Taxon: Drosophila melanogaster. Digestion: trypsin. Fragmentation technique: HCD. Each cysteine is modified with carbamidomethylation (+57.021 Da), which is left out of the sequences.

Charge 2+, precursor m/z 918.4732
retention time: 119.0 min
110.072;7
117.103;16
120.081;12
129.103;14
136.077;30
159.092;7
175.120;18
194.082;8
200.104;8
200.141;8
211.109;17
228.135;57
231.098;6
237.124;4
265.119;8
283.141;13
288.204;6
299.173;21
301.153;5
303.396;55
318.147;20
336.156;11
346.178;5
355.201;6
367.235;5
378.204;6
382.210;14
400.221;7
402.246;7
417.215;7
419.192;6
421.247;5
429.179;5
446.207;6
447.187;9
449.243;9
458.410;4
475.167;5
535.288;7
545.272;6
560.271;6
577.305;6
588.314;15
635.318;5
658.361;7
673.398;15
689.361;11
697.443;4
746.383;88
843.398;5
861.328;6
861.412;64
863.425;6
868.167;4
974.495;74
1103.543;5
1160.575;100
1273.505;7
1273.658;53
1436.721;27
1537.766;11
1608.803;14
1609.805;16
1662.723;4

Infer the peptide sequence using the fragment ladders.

With a charge of 2+, the precursor at m/z 918.4732 amounts to 1834.932 Da as a neutral molecule.

In the y series, reading runs from the C-terminus and begins at water plus a proton (19.018):
y1 175.120: +156.102 = R
y2 288.204: +113.084 = L/I
y3 402.246: +114.042 = N
y 588.314: +186.068 = a gap that may be W, or A + D, or E + G (this step gives no order)
y 689.361: +101.047 = T
y 746.383: +57.022 = G
y 861.412: +115.029 = D
y 974.495: +113.083 = L/I
y 1160.575: +186.080 = W
y 1273.658: +113.083 = L/I
y 1436.721: +163.063 = Y
y 1537.766: +101.045 = T
y 1608.803: +71.037 = A
What remains between the final y ion and the whole peptide (MH+)? 227.14 = a gap that may be A + R, or L/I + N, or Q + V (this step gives no order)

b ladder as read from the N-terminus, with a proton (1.007) as the base:
b2 228.135: +227.128 = a gap that may be A + R, or L/I + N, or Q + V (this step gives no order)
b3 299.173: +71.038 = A
b4 400.221: +101.048 = T

Reading, N- to C-terminus: [gap 227.128]ATYLWLDGT[gap 186.068]NLR (unresolved stretches are given as masses). I and L are not distinguished.

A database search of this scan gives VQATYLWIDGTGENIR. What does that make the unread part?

The gap of 227.128 is VQ, calculated 227.127.
The gap of 186.068 is GE, calculated 186.064.
The whole peptide comes to 1834.921 Da, against 1834.932 measured.

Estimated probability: 99%
Peak assignments:
| m/z | ion |
|---|---|
| 175.120 | y1 |
| 288.204 | y2 |
| 402.246 | y3 |
| 588.314 | y5 |
| 689.361 | y6 |
| 746.383 | y7 |
| 861.412 | y8 |
| 974.495 | y9 |
| 1160.575 | y10 |
| 1273.658 | y11 |
| 1436.721 | y12 |
| 1537.766 | y13 |
| 1608.803 | y14 |
| 228.135 | b2 |
| 299.173 | b3 |
| 400.221 | b4 |
| 843.398 | y8-H2O |
| 211.109 | b2-NH3 |
| 382.210 | b4-H2O |
| 545.272 | b5-H2O |
| 658.361 | b6-H2O |
| 200.141 | a2 |
| 200.104 | QA internal |
| 237.124 | TY-CO internal |
| 265.119 | TY internal |
| 283.141 | QAT-H2O internal |
| 301.153 | QAT internal |
| 318.147 | ATY-H2O internal |
| 336.156 | ATY internal |
| 378.204 | TYL internal |
| 449.243 | ATYL internal |
| 136.077 | Y immonium |
| 159.092 | W immonium |
| 1609.805 | y14 13C |